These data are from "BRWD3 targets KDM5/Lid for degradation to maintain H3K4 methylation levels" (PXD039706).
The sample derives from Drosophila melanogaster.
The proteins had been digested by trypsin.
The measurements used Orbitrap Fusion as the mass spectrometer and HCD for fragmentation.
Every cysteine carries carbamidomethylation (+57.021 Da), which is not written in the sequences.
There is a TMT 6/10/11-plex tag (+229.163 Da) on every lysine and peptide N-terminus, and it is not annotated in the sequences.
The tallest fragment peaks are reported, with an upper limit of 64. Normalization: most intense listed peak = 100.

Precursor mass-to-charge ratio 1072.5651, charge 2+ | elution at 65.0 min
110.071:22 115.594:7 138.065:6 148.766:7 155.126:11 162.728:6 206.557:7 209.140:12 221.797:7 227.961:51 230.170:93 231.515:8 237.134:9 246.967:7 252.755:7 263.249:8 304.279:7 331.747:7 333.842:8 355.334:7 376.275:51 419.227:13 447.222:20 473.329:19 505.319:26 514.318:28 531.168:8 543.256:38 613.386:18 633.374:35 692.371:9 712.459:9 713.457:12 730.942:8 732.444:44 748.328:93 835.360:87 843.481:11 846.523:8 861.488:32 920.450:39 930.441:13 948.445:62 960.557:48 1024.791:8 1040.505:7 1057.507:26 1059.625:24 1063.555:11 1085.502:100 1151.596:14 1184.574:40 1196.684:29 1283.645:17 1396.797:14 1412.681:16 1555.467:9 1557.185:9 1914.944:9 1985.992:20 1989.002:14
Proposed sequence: GCWDSIHVVEVQEK
Estimated confidence: 0.99
Modified residues: only the fixed ones; Chemical formula: C89[13C]8H152N22[15N]2O28S; Monoisotopic mass: 2143.1138 Da; Explained intensity: 73%; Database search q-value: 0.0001; Protein match: F-actin-capping protein subunit beta (cpb, P48603); Residues: 146-159; Protein's organism: Drosophila melanogaster; Observed mass: 2143.116 Da
Peak labels: 110.071 [immonium H] | 209.140 [int(HV-CO)] | 230.170 [tag ion] | 237.134 [int(HV)] | 376.275 [y_1] | 419.227 [a_2] | 447.222 [b_2] | 505.319 [y_2] | 543.256 [b_7++] | 633.374 [y_3] | 732.444 [y_4] | 748.328 [b_4] | 835.360 [b_5] | 843.481 [y_5-H2O] | 861.488 [y_5] | 920.450 [a_6] | 930.441 [b_6-H2O] | 948.445 [b_6] | 960.557 [y_6] | 1057.507 [a_7] | 1059.625 [y_7] | 1063.555 [precursor-H2O++] | 1085.502 [b_7] | 1184.574 [b_8] | 1196.684 [y_8] | 1283.645 [b_9] | 1396.797 [y_10] | 1412.681 [b_10]